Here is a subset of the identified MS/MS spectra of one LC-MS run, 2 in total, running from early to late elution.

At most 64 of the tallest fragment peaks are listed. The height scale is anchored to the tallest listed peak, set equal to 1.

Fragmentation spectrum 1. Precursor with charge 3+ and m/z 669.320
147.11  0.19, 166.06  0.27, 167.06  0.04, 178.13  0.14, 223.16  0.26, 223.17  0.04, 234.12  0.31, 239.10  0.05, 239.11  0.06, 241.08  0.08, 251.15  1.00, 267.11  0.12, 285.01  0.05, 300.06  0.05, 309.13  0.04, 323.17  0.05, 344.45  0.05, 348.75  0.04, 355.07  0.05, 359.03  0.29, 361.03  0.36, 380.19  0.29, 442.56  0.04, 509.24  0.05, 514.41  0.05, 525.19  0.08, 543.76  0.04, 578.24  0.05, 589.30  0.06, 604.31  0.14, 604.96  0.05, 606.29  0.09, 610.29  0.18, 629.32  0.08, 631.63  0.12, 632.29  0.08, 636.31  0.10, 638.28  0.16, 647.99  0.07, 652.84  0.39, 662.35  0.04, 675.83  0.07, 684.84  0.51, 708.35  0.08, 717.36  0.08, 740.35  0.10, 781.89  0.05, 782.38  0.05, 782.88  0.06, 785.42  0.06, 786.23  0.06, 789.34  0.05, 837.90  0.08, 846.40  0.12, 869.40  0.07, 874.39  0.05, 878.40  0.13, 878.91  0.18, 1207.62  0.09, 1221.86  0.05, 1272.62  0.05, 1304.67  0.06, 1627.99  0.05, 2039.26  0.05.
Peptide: LHEEEPPQNM(ox)RPGAAGEK [0.90]
Explained intensity: 56%
Bonds covered: 9 of 17
Neutral mass: 2004.938 Da
Ions assigned:
147.11  0.19 y1, 166.06  0.27 ?, 167.06  0.04 ?, 178.13  0.14 ?, 223.16  0.26 a2, 223.17  0.04 ?, 234.12  0.31 ?, 239.10  0.05 ?, 239.11  0.06 ?, 241.08  0.08 ?, 251.15  1.00 b2, 267.11  0.12 ?, 285.01  0.05 ?, 300.06  0.05 ?, 309.13  0.04 ?, 323.17  0.05 internal-PPQ, 344.45  0.05 ?, 348.75  0.04 ?, 355.07  0.05 ?, 359.03  0.29 ?, 361.03  0.36 ?, 380.19  0.29 b3, 442.56  0.04 ?, 509.24  0.05 b4, 514.41  0.05 ?, 525.19  0.08 internal-HEEE, 543.76  0.04 ?, 578.24  0.05 ?, 589.30  0.06 ?, 604.31  0.14 y12-CH4SO^2+, 604.96  0.05 ?, 606.29  0.09 ?, 610.29  0.18 ?, 629.32  0.08 y7, 631.63  0.12 y17^3+, 632.29  0.08 ?, 636.31  0.10 y12^2+, 638.28  0.16 b5, 647.99  0.07 precursor-CH4SO^3+, 652.84  0.39 y13-CH4SO^2+, 662.35  0.04 ?, 675.83  0.07 y13-H2O^2+, 684.84  0.51 y13^2+, 708.35  0.08 ?, 717.36  0.08 ?, 740.35  0.10 y14-H2O^2+, 781.89  0.05 ?, 782.38  0.05 ?, 782.88  0.06 ?, 785.42  0.06 y8, 786.23  0.06 ?, 789.34  0.05 ?, 837.90  0.08 ?, 846.40  0.12 y16-CH4SO^2+, 869.40  0.07 y16-H2O^2+, 874.39  0.05 ?, 878.40  0.13 y16^2+, 878.91  0.18 y16^2+ isotope, 1207.62  0.09 y12-CH4SO, 1221.86  0.05 ?, 1272.62  0.05 ?, 1304.67  0.06 y13-CH4SO, 1627.99  0.05 ?, 2039.26  0.05 ?.

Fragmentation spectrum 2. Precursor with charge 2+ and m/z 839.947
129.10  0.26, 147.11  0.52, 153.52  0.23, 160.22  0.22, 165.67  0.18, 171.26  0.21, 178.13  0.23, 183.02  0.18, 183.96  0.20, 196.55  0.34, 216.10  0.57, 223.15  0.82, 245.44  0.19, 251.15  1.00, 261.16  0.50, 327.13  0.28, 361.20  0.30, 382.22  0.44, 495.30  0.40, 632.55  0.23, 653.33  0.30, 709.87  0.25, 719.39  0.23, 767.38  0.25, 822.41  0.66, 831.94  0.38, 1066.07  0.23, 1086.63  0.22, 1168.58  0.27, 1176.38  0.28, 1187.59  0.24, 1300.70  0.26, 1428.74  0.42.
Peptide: HLQLAVRNDEELNK [0.90]
Explained intensity: 41%
Bonds covered: 5 of 13
Neutral mass: 1677.879 Da
Ions assigned:
129.10  0.26 y1-H2O, 147.11  0.52 y1, 153.52  0.23 ?, 160.22  0.22 ?, 165.67  0.18 ?, 171.26  0.21 ?, 178.13  0.23 ?, 183.02  0.18 ?, 183.96  0.20 ?, 196.55  0.34 ?, 216.10  0.57 ?, 223.15  0.82 a2, 245.44  0.19 ?, 251.15  1.00 b2, 261.16  0.50 y2, 327.13  0.28 ?, 361.20  0.30 b3-H2O, 382.22  0.44 ?, 495.30  0.40 ?, 632.55  0.23 ?, 653.33  0.30 b11^2+, 709.87  0.25 b12^2+, 719.39  0.23 ?, 767.38  0.25 ?, 822.41  0.66 ?, 831.94  0.38 ?, 1066.07  0.23 ?, 1086.63  0.22 ?, 1168.58  0.27 ?, 1176.38  0.28 ?, 1187.59  0.24 y10, 1300.70  0.26 ?, 1428.74  0.42 y12.

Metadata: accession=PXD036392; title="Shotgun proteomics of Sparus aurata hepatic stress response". This one is from Sparus aurata. Sample conditions: material: liver; trial: net handling; time: 45 days. Enzyme used for proteolysis: trypsin. The peptides were measured on Q Exactive.